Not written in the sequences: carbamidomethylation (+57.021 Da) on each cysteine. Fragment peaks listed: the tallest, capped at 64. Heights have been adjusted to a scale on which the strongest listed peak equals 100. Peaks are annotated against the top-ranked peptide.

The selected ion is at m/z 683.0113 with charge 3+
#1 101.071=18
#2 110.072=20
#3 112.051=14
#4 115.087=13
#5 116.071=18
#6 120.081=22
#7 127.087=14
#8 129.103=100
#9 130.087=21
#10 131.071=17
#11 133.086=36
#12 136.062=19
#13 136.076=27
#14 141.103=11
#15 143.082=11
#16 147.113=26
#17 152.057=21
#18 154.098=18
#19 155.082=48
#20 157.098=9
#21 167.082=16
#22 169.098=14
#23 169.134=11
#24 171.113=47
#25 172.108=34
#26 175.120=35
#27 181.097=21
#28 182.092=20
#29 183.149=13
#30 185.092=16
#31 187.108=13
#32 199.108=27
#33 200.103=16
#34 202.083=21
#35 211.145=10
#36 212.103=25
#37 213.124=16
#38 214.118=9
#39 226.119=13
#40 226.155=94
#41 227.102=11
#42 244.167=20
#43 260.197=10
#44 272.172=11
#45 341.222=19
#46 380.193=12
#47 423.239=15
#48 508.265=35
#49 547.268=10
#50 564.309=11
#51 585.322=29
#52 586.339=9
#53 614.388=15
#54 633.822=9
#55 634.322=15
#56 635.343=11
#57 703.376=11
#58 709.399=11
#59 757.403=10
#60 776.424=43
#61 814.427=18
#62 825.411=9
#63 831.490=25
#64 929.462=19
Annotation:
147.113: y1
260.197: y2
614.388: y5
825.411: y15(2+)
200.103: b2
129.103: y1-18
130.087: y1-17
776.424: y15-98(2+)
182.092: b2-18
380.193: b4-18
101.071: a1
172.108: a2
Top candidate: QAPTPPSSQSATIS(+79.97)PEKLK
ID confidence: possible, 60%
Also possible: QAPTPPSSQS(+79.97)ATISPEKLK [unlikely, 10%]; QAPTPPSSQSAT(+79.97)ISPEKLK [unlikely, 5%]; QAPTPPS(+79.97)SQSATISPEKLK [unlikely, 5%]
Positional isomers that this scan does not fully resolve.
Species: Neurospora crassa

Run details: The sample was taken from Neurospora crassa. Proteins were digested with trypsin. Data were collected on Q Exactive.